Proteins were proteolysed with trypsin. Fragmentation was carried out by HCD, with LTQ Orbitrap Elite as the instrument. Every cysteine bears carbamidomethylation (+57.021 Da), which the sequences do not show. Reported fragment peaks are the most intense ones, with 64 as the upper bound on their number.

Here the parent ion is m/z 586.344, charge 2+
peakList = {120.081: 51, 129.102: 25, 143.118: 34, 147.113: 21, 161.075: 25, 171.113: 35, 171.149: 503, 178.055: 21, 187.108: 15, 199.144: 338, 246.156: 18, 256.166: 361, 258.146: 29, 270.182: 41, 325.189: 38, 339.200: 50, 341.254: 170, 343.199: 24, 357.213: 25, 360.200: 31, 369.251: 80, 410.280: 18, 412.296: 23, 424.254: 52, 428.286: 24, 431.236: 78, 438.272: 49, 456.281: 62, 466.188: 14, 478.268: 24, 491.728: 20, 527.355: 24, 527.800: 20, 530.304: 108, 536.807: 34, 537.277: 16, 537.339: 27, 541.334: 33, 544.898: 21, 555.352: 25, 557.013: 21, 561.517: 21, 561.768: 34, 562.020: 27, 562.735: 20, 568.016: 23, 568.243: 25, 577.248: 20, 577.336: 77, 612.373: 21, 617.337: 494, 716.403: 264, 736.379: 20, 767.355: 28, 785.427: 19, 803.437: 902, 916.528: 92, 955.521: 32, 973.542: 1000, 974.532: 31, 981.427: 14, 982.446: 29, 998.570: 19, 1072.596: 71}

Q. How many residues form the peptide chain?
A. The peptide is 12 residues long.

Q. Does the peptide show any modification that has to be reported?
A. No, nothing to report.

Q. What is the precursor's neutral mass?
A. The calculation (m/z − 1.00728) × 2 returns 1170.673 Da.

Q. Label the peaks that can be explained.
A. y2 +AR at 246.156; y3 +N at 360.200; y4 +A at 431.236; y5 +V at 530.304; y6 +S at 617.337; y7 +V at 716.403; y8 +S at 803.437; y9 +L at 916.528; y10 +G at 973.542; y11(2+) +V at 536.807; b2 +VV at 199.144; b3 +G at 256.166; b4 +L at 369.251; b5 +S at 456.281; b6 +V at 555.352; y8-18 at 785.427; y10-18 at 955.521; y10-18(2+) at 478.268; y11-18(2+) at 527.800; b5-18 at 438.272; b6-18 at 537.339; a2 at 171.149; a4 at 341.254; a5 at 428.286; a6 at 527.355; prec-18(2+) at 577.336; int GL-28 at 143.118; int GL at 171.113; int SV at 187.108; int GLS at 258.146; int VGL at 270.182; int VGLS at 357.213

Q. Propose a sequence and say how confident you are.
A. {"VVGLSVSVANAR": "99%"}

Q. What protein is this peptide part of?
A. Pre-mRNA-splicing factor brr2 (brr2, Q9UT24), residues 1525 to 1536.